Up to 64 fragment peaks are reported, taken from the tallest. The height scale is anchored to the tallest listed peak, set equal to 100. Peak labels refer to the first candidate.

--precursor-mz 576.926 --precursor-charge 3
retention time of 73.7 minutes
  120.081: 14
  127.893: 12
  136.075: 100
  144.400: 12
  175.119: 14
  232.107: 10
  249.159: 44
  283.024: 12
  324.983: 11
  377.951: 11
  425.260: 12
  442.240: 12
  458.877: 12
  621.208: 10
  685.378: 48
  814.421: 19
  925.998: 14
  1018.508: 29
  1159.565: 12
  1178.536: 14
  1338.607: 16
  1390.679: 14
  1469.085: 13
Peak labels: 120.081 [imm F] | 136.075 [imm Y] | 175.119 [y1] | 249.159 [a2] | 425.260 [y3] | 685.378 [y5] | 814.421 [y6] | 1018.508 [y8] | 1178.536 [y9]
Match: YIGGC[Carbamidomethyl]C[Carbamidomethyl]GFEPYHIR
How sure: 0.90
Mods: carbamidomethylation on C5 and carbamidomethylation on C6 | Elemental formula: C77H109N21O21S2 | Share of listed intensity explained: 63% | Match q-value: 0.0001 | Measured neutral mass: 1727.756 Da

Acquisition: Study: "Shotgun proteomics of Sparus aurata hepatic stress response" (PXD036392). Sample source (organism): Sparus aurata. The sample was digested using trypsin. The data come from Q Exactive.